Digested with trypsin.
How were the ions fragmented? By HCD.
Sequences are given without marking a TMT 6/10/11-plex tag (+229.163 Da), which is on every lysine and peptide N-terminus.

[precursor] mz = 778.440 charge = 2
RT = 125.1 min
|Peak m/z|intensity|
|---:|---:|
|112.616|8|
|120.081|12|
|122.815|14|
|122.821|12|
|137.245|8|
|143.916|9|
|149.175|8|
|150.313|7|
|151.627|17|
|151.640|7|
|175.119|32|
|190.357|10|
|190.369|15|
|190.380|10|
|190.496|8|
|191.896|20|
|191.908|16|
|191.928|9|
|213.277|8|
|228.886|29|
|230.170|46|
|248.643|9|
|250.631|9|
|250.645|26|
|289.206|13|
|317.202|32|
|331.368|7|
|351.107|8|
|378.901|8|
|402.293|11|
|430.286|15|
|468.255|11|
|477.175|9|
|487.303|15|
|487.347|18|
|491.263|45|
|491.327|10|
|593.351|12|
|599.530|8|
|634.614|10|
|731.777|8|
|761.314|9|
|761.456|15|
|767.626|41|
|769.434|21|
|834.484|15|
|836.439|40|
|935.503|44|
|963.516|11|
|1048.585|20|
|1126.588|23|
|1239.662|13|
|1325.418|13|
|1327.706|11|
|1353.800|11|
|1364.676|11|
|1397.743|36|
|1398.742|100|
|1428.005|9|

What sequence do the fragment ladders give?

Precursor record: m/z 778.440 | charge 2+ | neutral mass 1554.865 Da.

y series | from C-terminus | start H2O + H+ (19.018):
y1 175.119: +156.101 = R
y ion 834.484: +659.365 = a gap that this step does not resolve
y ion 963.516: +129.032 = E
y ion 1126.588: +163.072 = Y
y ion 1239.662: +113.074 = L/I
Between the last y ion and the whole peptide (MH+): 316.21 = S with the terminal +229.16

Here is the b series, read from the N-terminus and starting from a proton (1.007):
b1 317.202: +316.195 = S with the terminal +229.16
b2 430.286: +113.084 = L/I
b3 593.351: +163.065 = Y
b5 836.439: +243.088 = maybe D + Q, or E + N, or G + W; order not shown
b6 935.503: +99.064 = V
b7 1048.585: +113.082 = L/I

From b 836.439, y 834.484 and the neutral mass: 114.04 = N
From b 1048.585, y 175.119 and the neutral mass: 333.18 = a gap that this step does not resolve

Together the steps give SLYENVL<333.18>R, with each open stretch written as its mass. Mass does not tell L from I, so L stands for either.

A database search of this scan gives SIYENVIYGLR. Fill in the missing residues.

YGL weighs 333.169, for the gap of 333.18.
The peptide's calculated mass is 1554.861 Da.

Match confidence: 99%
Identified fragments:
175.119 → y1 +R
834.484 → y7
963.516 → y8 +E
1126.588 → y9 +Y
1239.662 → y10 +I
317.202 → b1 +S
430.286 → b2 +I
593.351 → b3 +Y
836.439 → b5 +EN
935.503 → b6 +V
1048.585 → b7 +I
491.263 → y4-NH3
289.206 → a1
402.293 → a2
769.434 → prec-H2O(2+)
230.170 → intact tag